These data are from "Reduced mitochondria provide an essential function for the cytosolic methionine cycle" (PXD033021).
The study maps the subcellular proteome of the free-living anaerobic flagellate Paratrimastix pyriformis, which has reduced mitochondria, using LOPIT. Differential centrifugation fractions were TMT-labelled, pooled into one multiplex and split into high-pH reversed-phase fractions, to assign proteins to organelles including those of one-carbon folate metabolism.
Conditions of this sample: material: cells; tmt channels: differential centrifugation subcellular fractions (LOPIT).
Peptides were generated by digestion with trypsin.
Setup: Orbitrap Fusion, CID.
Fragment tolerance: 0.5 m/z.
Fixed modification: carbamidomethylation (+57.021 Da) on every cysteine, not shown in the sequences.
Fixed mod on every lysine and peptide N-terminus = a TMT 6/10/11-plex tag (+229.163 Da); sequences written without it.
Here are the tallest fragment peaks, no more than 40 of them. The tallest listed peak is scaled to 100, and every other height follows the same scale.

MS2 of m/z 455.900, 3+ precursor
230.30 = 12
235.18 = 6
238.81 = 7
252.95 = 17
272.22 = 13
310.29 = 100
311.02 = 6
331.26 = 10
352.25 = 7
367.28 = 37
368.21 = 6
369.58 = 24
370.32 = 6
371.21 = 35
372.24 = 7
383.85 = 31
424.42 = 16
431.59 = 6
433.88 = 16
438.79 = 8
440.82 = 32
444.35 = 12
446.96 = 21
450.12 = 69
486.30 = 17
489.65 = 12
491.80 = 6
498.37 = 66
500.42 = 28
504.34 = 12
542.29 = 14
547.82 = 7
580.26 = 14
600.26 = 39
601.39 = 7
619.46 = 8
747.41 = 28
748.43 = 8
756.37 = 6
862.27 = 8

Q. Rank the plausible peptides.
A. HHDFNDVPR [very high]

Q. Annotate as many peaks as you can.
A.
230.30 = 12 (n/a)
235.18 = 6 (n/a)
238.81 = 7 (n/a)
252.95 = 17 (b2(2+))
272.22 = 13 (y2)
310.29 = 100 (b3(2+))
311.02 = 6 (n/a)
331.26 = 10 (n/a)
352.25 = 7 (n/a)
367.28 = 37 (b1)
368.21 = 6 (b1 M+1)
369.58 = 24 (n/a)
370.32 = 6 (n/a)
371.21 = 35 (y3)
372.24 = 7 (y3 M+1)
383.85 = 31 (b4(2+))
424.42 = 16 (n/a)
431.59 = 6 (n/a)
433.88 = 16 (n/a)
438.79 = 8 (n/a)
440.82 = 32 (b5(2+))
444.35 = 12 (n/a)
446.96 = 21 (n/a)
450.12 = 69 (precursor-H2O(3+))
486.30 = 17 (y4)
489.65 = 12 (n/a)
491.80 = 6 (n/a)
498.37 = 66 (b6(2+))
500.42 = 28 (y8(2+))
504.34 = 12 (b2)
542.29 = 14 (n/a)
547.82 = 7 (b7(2+))
580.26 = 14 (n/a)
600.26 = 39 (y5)
601.39 = 7 (n/a)
619.46 = 8 (b3)
747.41 = 28 (y6)
748.43 = 8 (n/a)
756.37 = 6 (n/a)
862.27 = 8 (n/a)

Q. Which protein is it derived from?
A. 1-alkyl-2-acetylglycerophosphocholine esterase (PAPYR_4574, A0ABQ8UPR0), residues 626 to 634.